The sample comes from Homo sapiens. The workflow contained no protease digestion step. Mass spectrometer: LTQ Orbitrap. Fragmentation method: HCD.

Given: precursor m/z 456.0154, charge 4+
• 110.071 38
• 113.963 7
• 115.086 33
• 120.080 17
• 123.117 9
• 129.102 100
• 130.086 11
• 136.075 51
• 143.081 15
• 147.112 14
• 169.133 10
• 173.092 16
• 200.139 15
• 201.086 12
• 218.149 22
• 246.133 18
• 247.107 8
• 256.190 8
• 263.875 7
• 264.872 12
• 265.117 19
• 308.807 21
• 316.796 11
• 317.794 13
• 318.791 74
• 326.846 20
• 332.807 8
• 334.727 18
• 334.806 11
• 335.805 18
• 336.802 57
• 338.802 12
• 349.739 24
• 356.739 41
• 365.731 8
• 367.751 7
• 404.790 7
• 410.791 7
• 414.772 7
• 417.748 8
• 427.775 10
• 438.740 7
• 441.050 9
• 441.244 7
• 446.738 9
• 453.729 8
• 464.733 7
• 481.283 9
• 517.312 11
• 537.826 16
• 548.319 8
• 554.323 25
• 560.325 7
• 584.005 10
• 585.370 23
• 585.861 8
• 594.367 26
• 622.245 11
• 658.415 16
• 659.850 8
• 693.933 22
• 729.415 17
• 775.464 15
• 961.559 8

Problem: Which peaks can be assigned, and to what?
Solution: y1 at 147.11, y2 at 218.15, y8 at 961.56, y8^2 at 481.28, y9^2 at 537.83, y10^2 at 594.37, y11^2 at 658.42, y12^2 at 693.93, y13^2 at 775.46, y13^3 at 517.31, y14^3 at 560.33, y15^3 at 584.01, b2 at 143.08, y1-18 at 129.10, y1-17 at 130.09, y2-18 at 200.14, b13-17^2 at 729.42, a2 at 115.09, Imm-Y at 136.08

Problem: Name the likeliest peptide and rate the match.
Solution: AAEYAKLLAKRMKEAK
Match confidence: 99%
Other contenders: none in contention

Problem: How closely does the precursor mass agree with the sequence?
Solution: m/z (calc) = 456.0158; error = -0.9 ppm.

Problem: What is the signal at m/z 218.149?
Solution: For m/z 218.149, the assignment is y2: the last 2 residues (AK), charge 1+.

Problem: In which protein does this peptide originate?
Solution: Small ribosomal subunit protein eS6 (RPS6, P62753), residues 206 to 221.

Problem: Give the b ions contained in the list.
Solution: b2.